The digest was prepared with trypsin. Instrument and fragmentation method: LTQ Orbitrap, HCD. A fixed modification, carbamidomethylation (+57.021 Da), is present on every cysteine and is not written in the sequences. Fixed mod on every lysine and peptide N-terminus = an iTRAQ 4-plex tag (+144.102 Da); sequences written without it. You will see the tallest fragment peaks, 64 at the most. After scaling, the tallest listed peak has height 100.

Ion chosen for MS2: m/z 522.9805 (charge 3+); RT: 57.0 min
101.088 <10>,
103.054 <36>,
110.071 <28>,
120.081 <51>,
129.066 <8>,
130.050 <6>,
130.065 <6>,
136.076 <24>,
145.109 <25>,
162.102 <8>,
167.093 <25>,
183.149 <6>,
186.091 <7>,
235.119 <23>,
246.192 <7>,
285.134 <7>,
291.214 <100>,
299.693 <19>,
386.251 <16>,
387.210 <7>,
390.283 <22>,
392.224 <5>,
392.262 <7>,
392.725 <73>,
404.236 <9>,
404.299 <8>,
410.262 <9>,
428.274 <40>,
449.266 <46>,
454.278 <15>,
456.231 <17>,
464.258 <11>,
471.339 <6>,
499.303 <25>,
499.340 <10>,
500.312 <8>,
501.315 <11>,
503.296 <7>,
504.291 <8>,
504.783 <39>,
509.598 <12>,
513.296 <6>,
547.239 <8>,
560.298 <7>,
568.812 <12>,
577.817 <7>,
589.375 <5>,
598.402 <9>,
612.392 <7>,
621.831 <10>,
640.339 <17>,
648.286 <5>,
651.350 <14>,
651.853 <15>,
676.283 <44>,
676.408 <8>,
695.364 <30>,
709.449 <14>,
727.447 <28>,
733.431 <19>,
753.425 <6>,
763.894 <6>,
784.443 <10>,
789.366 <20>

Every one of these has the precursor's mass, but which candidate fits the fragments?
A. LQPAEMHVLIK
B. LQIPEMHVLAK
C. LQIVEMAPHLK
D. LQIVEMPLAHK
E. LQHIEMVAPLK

Choice D (LQIVEMPLAHK).

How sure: 99%
Annotated peaks: 110.071 H immonium | 145.109 tag ion | 291.214 y1+ | 386.251 b2+ | 410.262 y2-H2O+ | 428.274 y2+ | 471.339 a3+ | 499.303 y3+ | 499.340 b3+ | 598.402 b4+ | 612.392 y4+ | 709.449 y5+ | 727.447 b5+